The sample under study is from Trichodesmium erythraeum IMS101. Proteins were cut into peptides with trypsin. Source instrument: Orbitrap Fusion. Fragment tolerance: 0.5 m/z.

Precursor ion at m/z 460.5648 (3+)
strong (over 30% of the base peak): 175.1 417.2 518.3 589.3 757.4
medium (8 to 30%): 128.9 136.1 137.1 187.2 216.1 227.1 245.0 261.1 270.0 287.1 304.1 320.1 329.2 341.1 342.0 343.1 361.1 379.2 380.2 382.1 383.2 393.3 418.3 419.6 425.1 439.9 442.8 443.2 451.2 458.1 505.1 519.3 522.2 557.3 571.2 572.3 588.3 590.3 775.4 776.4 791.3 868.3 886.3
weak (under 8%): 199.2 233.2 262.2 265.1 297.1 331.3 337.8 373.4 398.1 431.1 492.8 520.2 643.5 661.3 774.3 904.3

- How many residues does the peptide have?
  Residues: 12.

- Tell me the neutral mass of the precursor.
  1378.673 Da, obtained as 3 × (m/z − 1.00728).

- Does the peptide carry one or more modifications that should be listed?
  No, there is none to report.

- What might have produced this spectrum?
  SKYPEDAATLER (prob. 99%)

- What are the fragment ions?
  175.1 y1, 304.1 y2, 417.2 y3, 518.3 y4, 589.3 y5, 775.4 y7, 904.3 y8, 216.1 b2, 379.2 b3, 791.3 b7, 287.1 y2-NH3, 588.3 b5-NH3, 774.3 b7-NH3, 361.1 b3-H2O or b6(2+), 136.1 Imm-Y, 418.3 y3 isotope, 519.3 y4 isotope, 590.3 y5 isotope, 776.4 y7 isotope